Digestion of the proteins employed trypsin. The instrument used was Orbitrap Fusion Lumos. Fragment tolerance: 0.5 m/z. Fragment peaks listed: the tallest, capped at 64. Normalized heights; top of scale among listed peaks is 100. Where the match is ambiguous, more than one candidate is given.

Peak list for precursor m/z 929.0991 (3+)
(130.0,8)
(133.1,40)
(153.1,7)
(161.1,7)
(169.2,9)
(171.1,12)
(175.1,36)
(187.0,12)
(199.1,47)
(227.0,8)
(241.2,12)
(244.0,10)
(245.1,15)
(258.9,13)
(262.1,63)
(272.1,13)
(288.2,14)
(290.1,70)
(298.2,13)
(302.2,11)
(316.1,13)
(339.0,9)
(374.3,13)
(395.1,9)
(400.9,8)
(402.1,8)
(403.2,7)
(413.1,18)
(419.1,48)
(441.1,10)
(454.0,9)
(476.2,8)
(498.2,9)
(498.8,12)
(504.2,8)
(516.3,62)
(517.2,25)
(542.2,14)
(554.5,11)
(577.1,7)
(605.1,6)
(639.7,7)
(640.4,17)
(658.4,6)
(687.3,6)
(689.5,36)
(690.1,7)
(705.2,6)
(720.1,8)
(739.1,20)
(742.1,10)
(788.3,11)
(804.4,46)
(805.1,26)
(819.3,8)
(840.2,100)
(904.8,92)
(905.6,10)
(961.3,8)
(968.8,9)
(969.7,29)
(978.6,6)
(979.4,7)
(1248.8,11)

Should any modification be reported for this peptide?
Yes. The peptide carries the following: carbamidomethylation on C1.

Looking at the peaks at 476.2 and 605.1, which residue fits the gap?
Gap of 128.9 observed, consistent with residue mass 129.0 for glutamate (E).

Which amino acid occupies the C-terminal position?
Arginine (R).

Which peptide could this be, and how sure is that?
1. C[Carbamidomethyl]EEGEDEEEAMVVAVIPRPEPMLR (99%)

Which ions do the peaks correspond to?
133.1	a1
175.1	y1
262.1	a2
272.1	b2-H2O
288.2	y2
290.1	b2
419.1	b3
476.2	b4
498.2	y4-H2O or y8²⁺
516.3	y4
517.2	y4 13C
577.1	a5
605.1	b5
689.5	y12²⁺
705.2	b12²⁺
720.1	b6
739.1	y13²⁺
804.4	y14²⁺
840.2	y15²⁺
904.8	y16²⁺
961.3	b8-NH3
978.6	y8-NH3
1248.8	y22²⁺

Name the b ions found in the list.
b2, b3, b4, b5, b6 and b12.